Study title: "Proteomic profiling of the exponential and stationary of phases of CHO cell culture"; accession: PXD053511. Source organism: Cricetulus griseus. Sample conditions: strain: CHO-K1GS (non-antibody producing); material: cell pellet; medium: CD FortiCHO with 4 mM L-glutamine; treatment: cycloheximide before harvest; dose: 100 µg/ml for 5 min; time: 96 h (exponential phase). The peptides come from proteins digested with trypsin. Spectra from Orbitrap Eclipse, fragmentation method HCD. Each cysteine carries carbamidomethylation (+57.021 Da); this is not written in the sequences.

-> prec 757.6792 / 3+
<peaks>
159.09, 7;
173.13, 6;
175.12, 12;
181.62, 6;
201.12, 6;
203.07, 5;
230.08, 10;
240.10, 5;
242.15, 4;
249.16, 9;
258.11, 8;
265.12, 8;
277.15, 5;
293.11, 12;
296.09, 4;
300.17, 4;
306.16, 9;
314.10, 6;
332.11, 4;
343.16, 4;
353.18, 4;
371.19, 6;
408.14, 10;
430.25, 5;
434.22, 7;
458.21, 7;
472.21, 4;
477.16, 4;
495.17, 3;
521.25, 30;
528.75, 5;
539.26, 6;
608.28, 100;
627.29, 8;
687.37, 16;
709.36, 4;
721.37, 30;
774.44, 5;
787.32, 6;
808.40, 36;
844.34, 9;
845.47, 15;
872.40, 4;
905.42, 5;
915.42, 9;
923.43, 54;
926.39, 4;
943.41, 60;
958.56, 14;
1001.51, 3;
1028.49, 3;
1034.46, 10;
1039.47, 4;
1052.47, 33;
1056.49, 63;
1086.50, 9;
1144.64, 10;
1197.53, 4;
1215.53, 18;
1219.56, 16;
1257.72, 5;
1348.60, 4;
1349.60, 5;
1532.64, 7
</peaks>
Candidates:
1. DNLFHCGVLYEDSLSSQMR (0.99)
PTMs: only the fixed ones
Elemental formula: C96H147N27O33S2
Mass error: +2.7 ppm
Matched intensity: 80%
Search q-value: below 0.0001
Precursor neutral mass: 2270.016 Da
Residues the ladder does not order: D1-N2, F4-H5
Peak assignments: y1 (175.12), y2 (306.16), y3 (434.22), y4 (521.25), y5 (608.28), y6 (721.37), y7 (808.40), y8 (923.43), y9 (1052.47), y10 (1215.53), b2 (230.08), b3 (343.16), b5 (627.29), b6 (787.32), b7 (844.34), b8 (943.41), b8++ (472.21), b9 (1056.49), b9++ (528.75), b10 (1219.56), b11 (1348.60), y8-H2O (905.42), y9-H2O (1034.46), y10-H2O (1197.53), b9-NH3 (1039.47), b13-H2O (1532.64), a8 (915.42), a9 (1028.49), internal-SL-CO (173.13), internal-SL (201.12), internal-DS (203.07), internal-LY-CO (249.16), internal-YE-CO (265.12), internal-LY (277.15), internal-YE (293.11), internal-EDS-H2O (314.10), internal-EDS (332.11), internal-YED (408.14), internal-YEDS (495.17), b11 iso1 (1349.60)
Further peaks fit a co-eluting peptide: EQLWLANEGLITK (2+), giving b2 (258.11), b3 (371.19), y7 (774.44), y8 (845.47), y9 (958.56), y10 (1144.64), y11 (1257.72)